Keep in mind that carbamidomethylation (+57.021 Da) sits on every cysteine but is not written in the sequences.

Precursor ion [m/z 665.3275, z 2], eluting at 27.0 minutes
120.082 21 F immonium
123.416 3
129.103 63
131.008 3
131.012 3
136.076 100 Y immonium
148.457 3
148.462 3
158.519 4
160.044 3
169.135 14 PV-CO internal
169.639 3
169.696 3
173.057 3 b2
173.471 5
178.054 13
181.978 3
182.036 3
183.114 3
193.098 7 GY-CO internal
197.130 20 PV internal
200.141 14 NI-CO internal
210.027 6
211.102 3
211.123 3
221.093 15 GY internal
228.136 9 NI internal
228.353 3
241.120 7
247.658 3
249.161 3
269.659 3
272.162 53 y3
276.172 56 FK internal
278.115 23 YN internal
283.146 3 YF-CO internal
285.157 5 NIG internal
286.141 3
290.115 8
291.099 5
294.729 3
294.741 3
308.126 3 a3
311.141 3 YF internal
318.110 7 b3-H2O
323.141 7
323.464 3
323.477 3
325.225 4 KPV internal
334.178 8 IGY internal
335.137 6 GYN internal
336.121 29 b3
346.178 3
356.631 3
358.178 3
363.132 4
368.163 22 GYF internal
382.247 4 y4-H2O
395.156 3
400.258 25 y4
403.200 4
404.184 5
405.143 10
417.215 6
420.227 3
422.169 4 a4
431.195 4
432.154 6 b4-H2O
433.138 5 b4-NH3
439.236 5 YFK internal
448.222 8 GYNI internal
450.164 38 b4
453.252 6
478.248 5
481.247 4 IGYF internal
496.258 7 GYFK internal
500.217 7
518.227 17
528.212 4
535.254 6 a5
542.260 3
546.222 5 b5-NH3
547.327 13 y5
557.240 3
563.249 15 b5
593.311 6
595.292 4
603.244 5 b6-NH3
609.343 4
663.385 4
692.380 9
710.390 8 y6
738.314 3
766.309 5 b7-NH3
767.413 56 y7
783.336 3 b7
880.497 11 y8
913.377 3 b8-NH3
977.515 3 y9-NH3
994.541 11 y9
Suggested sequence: DGYNIGYFKPVG, probability 99%
PTMs: none | Chemical formula: C63H88N14O18 | Mass error: +0.3 ppm | Explained intensity: 69% | Bonds covered: 8 of 11 | Precursor neutral mass: 1328.640 Da | Cleavage: one end was not made by the enzyme | Residues the ladder does not order: D1-G2, P10-G12

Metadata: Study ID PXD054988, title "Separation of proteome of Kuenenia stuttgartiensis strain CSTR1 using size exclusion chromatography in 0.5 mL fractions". The sample was obtained from Candidatus Kuenenia stuttgartensis. Sample conditions: run type: fraction series; strain: CSTR1; material: cell extract; extract: size exclusion fraction F17 (0.5 mL); fraction: F17. Enzyme used for proteolysis: trypsin. The measurements used Orbitrap Fusion as the mass spectrometer and HCD for fragmentation.